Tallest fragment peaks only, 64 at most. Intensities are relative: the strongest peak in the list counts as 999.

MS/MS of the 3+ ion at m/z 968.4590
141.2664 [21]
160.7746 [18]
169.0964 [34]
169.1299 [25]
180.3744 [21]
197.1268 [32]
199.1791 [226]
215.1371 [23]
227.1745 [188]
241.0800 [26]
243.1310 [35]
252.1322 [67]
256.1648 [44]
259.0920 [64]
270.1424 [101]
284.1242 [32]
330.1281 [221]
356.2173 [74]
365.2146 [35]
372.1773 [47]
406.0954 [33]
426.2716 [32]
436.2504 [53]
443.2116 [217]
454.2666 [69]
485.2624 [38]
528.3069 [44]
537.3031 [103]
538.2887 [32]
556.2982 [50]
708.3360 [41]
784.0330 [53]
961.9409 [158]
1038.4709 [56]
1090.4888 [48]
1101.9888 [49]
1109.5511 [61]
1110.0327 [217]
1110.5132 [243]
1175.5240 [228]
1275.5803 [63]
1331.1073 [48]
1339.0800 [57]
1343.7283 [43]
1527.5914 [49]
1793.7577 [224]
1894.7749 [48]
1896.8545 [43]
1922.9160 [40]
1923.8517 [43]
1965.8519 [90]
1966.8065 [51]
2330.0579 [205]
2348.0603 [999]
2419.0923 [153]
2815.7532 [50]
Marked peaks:
1793.7577	y13
1965.8519	y15 +AT
1090.4888	y17 2+ +TI
2348.0603	y19 +PA
2419.0923	y20 +A
1339.0800	y22 2+ +EE
227.1745	b2 +II
356.2173	b3 +E
485.2624	b4 +E
556.2982	b5 +A
2330.0579	y19-H2O
538.2887	b5-H2O
199.1791	a2
169.0964	AP internal
197.1268	TI-H2O internal
215.1371	TI internal
241.0800	EE-H2O internal
243.1310	IE internal
252.1322	PAT-H2O internal
259.0920	EE internal
270.1424	PAT internal
330.1281	EEA internal
372.1773	IEE internal
443.2116	IEEA internal
454.2666	PATIA internal
Interpretation: IIEEAPATIATPAVFEHMEQC[+305.0682]AVK (confidence 0.35)
Observed mass: 2902.355 Da

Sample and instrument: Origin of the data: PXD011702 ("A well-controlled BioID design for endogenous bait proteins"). The sample was obtained from Homo sapiens. The proteins had been digested by trypsin. The instrument used was Q Exactive. These are deconvoluted peaks, so an ion of higher charge, the precursor included, can appear at its 1+ m/z.